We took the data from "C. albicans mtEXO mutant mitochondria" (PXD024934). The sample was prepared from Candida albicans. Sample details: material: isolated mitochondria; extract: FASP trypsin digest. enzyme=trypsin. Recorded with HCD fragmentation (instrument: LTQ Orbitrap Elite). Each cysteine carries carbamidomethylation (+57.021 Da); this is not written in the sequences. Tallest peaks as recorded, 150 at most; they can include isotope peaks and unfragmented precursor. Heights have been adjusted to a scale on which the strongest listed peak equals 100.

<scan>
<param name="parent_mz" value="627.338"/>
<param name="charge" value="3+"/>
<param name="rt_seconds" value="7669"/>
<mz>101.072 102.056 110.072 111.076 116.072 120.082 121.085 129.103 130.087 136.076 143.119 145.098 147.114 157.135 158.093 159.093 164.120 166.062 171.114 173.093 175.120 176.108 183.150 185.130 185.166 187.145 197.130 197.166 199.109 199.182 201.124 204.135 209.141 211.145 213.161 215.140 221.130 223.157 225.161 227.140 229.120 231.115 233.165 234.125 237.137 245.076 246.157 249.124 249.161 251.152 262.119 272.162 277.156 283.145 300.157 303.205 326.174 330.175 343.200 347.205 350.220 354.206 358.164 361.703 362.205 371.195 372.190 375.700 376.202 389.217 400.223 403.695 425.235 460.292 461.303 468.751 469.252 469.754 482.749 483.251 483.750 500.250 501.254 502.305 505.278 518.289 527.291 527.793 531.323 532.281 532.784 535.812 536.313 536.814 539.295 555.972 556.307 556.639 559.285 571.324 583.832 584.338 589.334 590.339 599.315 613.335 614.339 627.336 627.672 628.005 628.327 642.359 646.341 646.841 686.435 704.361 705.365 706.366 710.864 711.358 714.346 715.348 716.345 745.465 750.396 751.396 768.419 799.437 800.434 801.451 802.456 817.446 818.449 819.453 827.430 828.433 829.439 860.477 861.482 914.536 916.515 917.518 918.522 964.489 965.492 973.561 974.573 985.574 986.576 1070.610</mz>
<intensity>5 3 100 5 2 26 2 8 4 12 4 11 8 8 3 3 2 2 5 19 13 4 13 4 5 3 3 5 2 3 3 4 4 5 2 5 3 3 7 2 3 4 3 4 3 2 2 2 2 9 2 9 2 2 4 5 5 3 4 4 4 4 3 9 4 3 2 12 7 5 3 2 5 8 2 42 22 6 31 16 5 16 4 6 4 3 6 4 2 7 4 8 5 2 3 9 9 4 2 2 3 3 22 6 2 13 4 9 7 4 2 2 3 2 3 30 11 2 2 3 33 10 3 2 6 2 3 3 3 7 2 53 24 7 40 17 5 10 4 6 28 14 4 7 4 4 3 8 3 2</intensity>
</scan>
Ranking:
* VDLRDDLHVLDELTAR | near certain
Chemical formula: C80H134N24O28 | Intensity explained: 61% | Backbone bonds with an ion: 12 of 15 | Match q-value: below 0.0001 | Taxon: Candida albicans | Observed mass: 1878.992 Da
Fragment assignments:
immonium E: 102.056
immonium H: 110.072
immonium H M+1: 111.076
internal-TA-28: 145.098
y1-17: 158.093
internal-TA: 173.093
y1: 175.120
internal-VL-28: 185.166
internal-LT-28: 187.145
internal-LT-18: 197.130
internal-DL-28: 201.124
internal-HV-28: 209.141
internal-VL: 213.161
internal-LT: 215.140
internal-LH-28: 223.157
internal-DL: 229.120
internal-HV: 237.137
internal-DE: 245.076
y2: 246.157
internal-LH: 251.152
y3: 347.205
internal-LHV: 350.220
internal-LDE: 358.164
y7-18^2+: 400.223
y4: 460.292
b8^2+: 482.749
b8^2+ M+1: 483.251
b8^2+ M+2: 483.750
internal-DLRD: 500.250
internal-DLRD M+1: 501.254
y9-18^2+: 518.289
y9^2+: 527.291
y9^2+ M+1: 527.793
b9^2+: 532.281
b9^2+ M+1: 532.784
y14^3+: 555.972
y14^3+ M+1: 556.307
y14^3+ M+2: 556.639
y5-18: 571.324
y10^2+: 583.832
y10^2+ M+1: 584.338
y5: 589.334
y5 M+1: 590.339
b5: 599.315
precursor^3+: 627.336
precursor^3+ M+1: 627.672
precursor^3+ M+2: 628.005
b11^2+: 646.341
b11^2+ M+1: 646.841
y6: 704.361
y6 M+1: 705.365
y6 M+2: 706.366
b12^2+: 710.864
b6: 714.346
b6 M+1: 715.348
b6 M+2: 716.345
y7-18: 799.437
y7-18 M+1: 800.434
y7: 817.446
y7 M+1: 818.449
y7 M+2: 819.453
b7: 827.430
b7 M+1: 828.433
b7 M+2: 829.439
y8: 916.515
y8 M+1: 917.518
y8 M+2: 918.522
b8: 964.489
b8 M+1: 965.492
Probably mixed in: LAPLDTILDVGK (2+, m/z 627.87): y1 147.114, b2 185.130, y2 204.135, y3 303.205, y8 860.477, y9 973.561, y10 1070.610